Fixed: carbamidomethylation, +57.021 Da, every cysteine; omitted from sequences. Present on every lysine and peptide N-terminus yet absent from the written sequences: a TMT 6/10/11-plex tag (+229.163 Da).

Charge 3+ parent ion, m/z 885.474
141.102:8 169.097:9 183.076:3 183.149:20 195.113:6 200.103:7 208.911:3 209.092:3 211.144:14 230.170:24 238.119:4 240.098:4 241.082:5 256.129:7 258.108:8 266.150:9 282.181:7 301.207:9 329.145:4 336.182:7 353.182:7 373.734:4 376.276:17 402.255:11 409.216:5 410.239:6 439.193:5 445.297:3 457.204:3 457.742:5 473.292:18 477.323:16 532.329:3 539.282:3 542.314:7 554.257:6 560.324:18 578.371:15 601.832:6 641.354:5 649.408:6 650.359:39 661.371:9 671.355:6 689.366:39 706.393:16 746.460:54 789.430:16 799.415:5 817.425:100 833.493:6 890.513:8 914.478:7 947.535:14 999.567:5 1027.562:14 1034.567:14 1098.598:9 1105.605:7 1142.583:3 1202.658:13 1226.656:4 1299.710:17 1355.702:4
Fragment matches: [(376.276, "y1 +K"), (477.323, "y2 +T"), (578.371, "y3 +T"), (649.408, "y4 +A"), (746.460, "y5 +P"), (373.734, "y5++"), (833.493, "y6 +S"), (890.513, "y7 +G"), (947.535, "y8 +G"), (1034.567, "y9 +S"), (1105.605, "y10 +A"), (1202.658, "y11 +P"), (601.832, "y11++"), (1299.710, "y12 +P"), (650.359, "y12++"), (301.207, "b1 +A"), (402.255, "b2 +T"), (473.292, "b3 +A"), (560.324, "b4 +S"), (689.366, "b5 +E"), (817.425, "b6 +Q"), (914.478, "b7 +P"), (1027.562, "b8 +L"), (1098.598, "b9 +A"), (1226.656, "b10 +Q"), (1355.702, "b11 +E"), (641.354, "y12-H2O++"), (542.314, "b4-H2O"), (671.355, "b5-H2O"), (799.415, "b6-H2O"), (445.297, "a3"), (532.329, "a4"), (661.371, "a5"), (789.430, "a6"), (999.567, "a8"), (141.102, "internal-PA-CO"), (169.097, "internal-PA"), (183.149, "internal-PL-CO"), (195.113, "internal-PP"), (200.103, "internal-AQ"), (211.144, "internal-PL"), (238.119, "internal-PAS-H2O"), (240.098, "internal-EQ-H2O"), (256.129, "internal-PAS"), (258.108, "internal-EQ"), (266.150, "internal-PPA"), (282.181, "internal-PLA"), (329.145, "internal-AQE"), (353.182, "internal-PPAS"), (410.239, "internal-QPLA"), (457.204, "internal-PASGGS"), (539.282, "internal-PLAQE"), (230.170, "tag ion")]
Assignment: ATASEQPLAQEPPASGGSPATTK, 0.99
Formula: C108[13C]8H190N28[15N]2O40
Matched intensity: 92%
Cleavages seen: 22 of 22
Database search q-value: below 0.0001
Protein: Ladinin-1 (LAD1, O00515)
Residues: 284-306
Organism: Homo sapiens
Observed mass: 2653.400 Da
Residues whose order the peaks leave open: none

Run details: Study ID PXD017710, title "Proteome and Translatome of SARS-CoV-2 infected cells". Species: Homo sapiens. Sample conditions: run type: fraction series; material: cells; fraction: 3. Digestion of the proteins employed trypsin. Measured on Q Exactive HF (HCD).